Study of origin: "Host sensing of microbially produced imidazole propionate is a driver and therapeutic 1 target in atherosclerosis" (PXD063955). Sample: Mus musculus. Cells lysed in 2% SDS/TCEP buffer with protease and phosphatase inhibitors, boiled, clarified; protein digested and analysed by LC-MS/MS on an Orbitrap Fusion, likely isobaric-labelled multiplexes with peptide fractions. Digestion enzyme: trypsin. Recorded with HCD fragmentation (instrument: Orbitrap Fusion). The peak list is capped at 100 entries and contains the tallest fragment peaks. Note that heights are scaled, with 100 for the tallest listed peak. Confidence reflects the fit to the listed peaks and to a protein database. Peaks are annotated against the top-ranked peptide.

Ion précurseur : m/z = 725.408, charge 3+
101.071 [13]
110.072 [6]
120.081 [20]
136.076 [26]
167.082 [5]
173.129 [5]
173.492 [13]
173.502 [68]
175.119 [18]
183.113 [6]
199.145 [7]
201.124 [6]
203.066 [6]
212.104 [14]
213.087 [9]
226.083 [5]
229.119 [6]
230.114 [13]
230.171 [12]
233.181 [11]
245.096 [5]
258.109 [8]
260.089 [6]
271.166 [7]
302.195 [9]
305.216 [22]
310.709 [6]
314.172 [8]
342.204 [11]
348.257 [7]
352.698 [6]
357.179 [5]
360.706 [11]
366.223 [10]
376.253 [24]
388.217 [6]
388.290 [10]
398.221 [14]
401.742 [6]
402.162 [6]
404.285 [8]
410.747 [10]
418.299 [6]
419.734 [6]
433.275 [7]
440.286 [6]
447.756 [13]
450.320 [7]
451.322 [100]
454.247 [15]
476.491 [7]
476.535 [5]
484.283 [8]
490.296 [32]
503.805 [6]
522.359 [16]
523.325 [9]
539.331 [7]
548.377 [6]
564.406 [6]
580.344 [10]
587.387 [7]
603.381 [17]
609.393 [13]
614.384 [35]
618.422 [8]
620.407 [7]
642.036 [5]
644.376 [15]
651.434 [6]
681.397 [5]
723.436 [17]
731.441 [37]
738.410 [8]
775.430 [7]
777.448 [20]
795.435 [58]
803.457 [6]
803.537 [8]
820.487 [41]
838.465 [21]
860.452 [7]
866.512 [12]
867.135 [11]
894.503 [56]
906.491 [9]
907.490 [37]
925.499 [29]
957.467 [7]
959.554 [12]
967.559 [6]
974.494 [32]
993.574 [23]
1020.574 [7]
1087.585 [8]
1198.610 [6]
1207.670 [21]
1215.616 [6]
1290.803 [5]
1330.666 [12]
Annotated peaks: y1+ +K(tmtpro) 451.322, y2+ +A 522.359, y3+ +S 609.393, y4+ +N 723.436, y5+ +P 820.487, y5++ 410.747, y6+ +F 967.559, y6++ 484.283, b1+ +(tmtpro)-A 376.253, b2+ +G 433.275, b3+ +F 580.344, b4+ +T 681.397, b5+ +G 738.410, b6+ +G 795.435, b7+ +V 894.503, b8+ +V 993.574, b10+ +VD 1207.670, y5-NH3+ 803.457, y5-H2O++ 401.742, a1+ 348.257, a7+ 866.512, VVD internal 314.172, imm F 120.081, whole tag 305.216
Candidates, best first: {"(tmtpro)-AGFTGGVVVDFPNSAK(tmtpro)": "99%"}
Modified residues: a TMTpro tag on the N-terminus and a TMTpro tag on K16; Elemental formula: C87[13C]14H158N20[15N]4O28; Calculated monoisotopic mass: 2173.2028 Da; Share of listed intensity explained: 36%; Backbone bonds with an ion: 14 of 15; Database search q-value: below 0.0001; Protein's organism: Mus musculus; Measured neutral mass: 2173.202 Da; Order not fixed by the main ion series: V9-D10